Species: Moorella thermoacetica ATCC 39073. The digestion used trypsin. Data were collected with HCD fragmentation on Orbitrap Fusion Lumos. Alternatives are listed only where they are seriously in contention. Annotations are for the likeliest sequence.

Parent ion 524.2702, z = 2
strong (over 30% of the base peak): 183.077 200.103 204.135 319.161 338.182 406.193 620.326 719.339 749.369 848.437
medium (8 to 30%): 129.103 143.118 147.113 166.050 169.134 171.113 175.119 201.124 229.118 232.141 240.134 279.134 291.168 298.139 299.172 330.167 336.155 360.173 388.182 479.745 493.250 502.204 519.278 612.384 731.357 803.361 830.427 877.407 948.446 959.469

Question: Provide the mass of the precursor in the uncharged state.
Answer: The calculation (m/z − 1.00728) × 2 returns 1046.526 Da.

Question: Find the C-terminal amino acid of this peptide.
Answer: That is lysine (K).

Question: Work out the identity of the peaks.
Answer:
147.11  y1 +K
204.14  y2 +G
319.16  y3 +N[Deamidated]
406.19  y4 +S
519.28  y5 +L
620.33  y6 +T
749.37  y7 +E
848.44  y8 +V
200.10  b2 +AQ
299.17  b3 +V
129.10  y1-18
388.18  y4-18
731.36  y7-18
830.43  y8-18
959.47  y9-17
479.75  y9-18^2+
183.08  b2-17
201.12  internal LS
229.12  internal VE
330.17  internal VET

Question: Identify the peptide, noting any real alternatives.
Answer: AQVETLSN[Deamidated]GK
ID confidence: very strong
Competing matches: nothing close

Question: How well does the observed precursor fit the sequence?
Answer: Theoretical m/z 524.2695; mass error +1.4 ppm.

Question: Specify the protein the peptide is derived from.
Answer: DNA gyrase subunit A (gyrA, Q2RMJ1), residues 255 to 264 (not unique: other genes encoding it, 1).

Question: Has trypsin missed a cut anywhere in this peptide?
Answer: No, none.